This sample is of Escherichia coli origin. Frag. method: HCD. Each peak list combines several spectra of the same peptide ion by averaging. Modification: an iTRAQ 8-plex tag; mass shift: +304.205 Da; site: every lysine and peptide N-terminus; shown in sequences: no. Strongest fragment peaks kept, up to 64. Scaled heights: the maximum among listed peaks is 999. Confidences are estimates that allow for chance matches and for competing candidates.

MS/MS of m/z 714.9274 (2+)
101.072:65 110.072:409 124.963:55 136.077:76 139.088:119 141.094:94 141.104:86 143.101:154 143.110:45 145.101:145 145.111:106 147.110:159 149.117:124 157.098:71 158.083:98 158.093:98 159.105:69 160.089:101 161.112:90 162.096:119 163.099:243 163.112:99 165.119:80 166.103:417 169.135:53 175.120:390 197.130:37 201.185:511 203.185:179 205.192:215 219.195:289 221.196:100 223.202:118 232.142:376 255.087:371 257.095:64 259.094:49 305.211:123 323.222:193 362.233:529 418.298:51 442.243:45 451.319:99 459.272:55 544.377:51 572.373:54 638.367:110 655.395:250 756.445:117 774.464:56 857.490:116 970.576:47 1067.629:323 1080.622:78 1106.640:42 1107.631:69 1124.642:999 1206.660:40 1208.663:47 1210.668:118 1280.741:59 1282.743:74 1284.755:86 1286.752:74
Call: GPLTTPVGGGIR (confidence 0.99)
Mods: only the fixed ones | Explained intensity: 24% | Protein match: Isocitrate dehydrogenase [NADP] (icd, P08200) | Protein positions: 101-112 | Stretches of unproven order: P2-L3, P6-V7, G8-I11
Ions assigned: {"362.233": "b1", "175.120": "y1", "1067.629": "y11", "655.395": "y7", "305.211": "intact tag", "756.445": "y8", "857.490": "y9", "638.367": "y7-NH3", "158.093": "y1-NH3", "774.464": "b5", "572.373": "b3", "544.377": "a3", "970.576": "b7", "442.243": "y5-NH3"}